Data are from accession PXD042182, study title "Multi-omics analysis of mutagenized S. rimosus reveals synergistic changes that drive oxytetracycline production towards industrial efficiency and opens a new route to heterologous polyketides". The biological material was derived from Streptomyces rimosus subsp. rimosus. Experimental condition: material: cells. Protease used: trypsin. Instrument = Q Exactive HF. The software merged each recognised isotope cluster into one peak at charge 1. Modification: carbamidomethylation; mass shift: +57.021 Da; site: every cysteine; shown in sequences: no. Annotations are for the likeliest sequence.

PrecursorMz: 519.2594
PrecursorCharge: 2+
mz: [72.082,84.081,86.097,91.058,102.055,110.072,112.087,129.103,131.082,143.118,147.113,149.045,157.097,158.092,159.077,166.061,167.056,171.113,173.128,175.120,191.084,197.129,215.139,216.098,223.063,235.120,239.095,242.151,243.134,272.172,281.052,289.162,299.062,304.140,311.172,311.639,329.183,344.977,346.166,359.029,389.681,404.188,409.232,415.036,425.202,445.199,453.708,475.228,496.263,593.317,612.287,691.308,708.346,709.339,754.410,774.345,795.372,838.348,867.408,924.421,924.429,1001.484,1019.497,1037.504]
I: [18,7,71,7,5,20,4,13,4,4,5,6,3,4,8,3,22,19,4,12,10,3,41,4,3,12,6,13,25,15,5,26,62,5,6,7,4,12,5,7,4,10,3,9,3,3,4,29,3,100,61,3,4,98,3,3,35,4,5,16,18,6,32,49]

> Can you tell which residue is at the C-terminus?
Arginine, i.e. R.

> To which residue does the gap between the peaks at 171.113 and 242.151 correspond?
A gap of 71.038 fits alanine (A), residue mass 71.037.

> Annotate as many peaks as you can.
L/I immonium: 86.10
H immonium: 110.07
R-NH3 immonium: 112.09
int(AS-CO): 131.08
a2: 143.12
y1-NH3: 158.09
int(AS): 159.08
b2: 171.11
y1: 175.12
int(GAS): 216.10
int(PH): 235.12
b3: 242.15
y3: 289.16
b4-H2O: 311.17
b4: 329.18
y8-H2O++: 389.68
y4: 404.19
y9-H2O++: 425.20
y5: 475.23
y6: 612.29
y7: 709.34
y9: 867.41
y10: 924.43

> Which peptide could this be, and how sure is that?
  LGASPHAN(+0.98)GGR, 0.98

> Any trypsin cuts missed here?
There are none.

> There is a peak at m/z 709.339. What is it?
It is y7 at m/z 709.339: the last 7 residues (PHANGGR), charge 1+.